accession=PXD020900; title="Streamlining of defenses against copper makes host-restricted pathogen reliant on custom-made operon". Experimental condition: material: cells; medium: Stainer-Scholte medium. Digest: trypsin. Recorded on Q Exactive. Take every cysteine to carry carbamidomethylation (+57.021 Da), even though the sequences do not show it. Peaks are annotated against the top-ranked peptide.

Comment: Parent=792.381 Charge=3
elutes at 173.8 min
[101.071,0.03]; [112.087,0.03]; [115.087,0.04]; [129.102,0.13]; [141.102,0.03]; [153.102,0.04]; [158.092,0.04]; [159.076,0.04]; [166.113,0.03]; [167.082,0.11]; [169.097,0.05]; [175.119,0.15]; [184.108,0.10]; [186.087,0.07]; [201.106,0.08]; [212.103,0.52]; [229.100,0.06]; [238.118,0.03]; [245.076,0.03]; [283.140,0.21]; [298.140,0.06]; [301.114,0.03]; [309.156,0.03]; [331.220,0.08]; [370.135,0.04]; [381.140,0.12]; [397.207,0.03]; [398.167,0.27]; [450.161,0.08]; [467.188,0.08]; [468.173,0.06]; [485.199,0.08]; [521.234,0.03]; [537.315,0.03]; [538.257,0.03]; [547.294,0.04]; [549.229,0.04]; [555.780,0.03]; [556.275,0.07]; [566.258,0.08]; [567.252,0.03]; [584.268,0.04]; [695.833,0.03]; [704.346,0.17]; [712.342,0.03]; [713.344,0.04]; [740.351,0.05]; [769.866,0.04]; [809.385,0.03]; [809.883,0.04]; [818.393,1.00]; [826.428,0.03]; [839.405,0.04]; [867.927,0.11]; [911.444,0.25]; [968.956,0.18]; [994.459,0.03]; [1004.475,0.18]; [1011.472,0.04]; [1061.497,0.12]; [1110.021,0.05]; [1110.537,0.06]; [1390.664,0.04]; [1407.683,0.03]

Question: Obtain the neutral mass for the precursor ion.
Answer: First m/z − 1.00728, then × 3: 2374.121 Da.

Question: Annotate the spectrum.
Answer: 175.119 y1 +R; 331.220 y2 +R; 166.113 y2²⁺; 547.294 y4 +SE; 555.780 y9²⁺; 1407.683 y12 +PAE; 704.346 y12²⁺; 769.866 y13²⁺ +M; 818.393 y14²⁺ +P; 867.927 y15²⁺ +V; 911.444 y16²⁺ +S; 968.956 y17²⁺ +D; 1004.475 y18²⁺ +A; 1061.497 y19²⁺ +N; 1110.021 y20²⁺ +P; 740.351 b8; 158.092 y1-NH3; 994.459 y8-NH3; 1390.664 y12-NH3; 695.833 y12-NH3²⁺; 809.385 y14-H2O²⁺; 809.883 y14-NH3²⁺; 129.102 a2; 141.102 internal PA-CO; 169.097 internal PA; 184.108 internal PN-CO; 186.087 internal NA; 201.106 internal PM-CO; 212.103 internal PN; 229.100 internal PM; 283.140 internal PNA; 298.140 internal PAE; 301.114 internal NAD; 397.207 internal PAEV; 398.167 internal PNAD; 485.199 internal PNADS; 584.268 internal PNADSV; 112.087 imm. R-NH3

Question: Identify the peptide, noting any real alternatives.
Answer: GVPNADSVPMPAEVFSTESERR [firm]

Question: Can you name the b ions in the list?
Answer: b8.

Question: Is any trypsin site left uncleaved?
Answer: Total missed: 1 (after R21).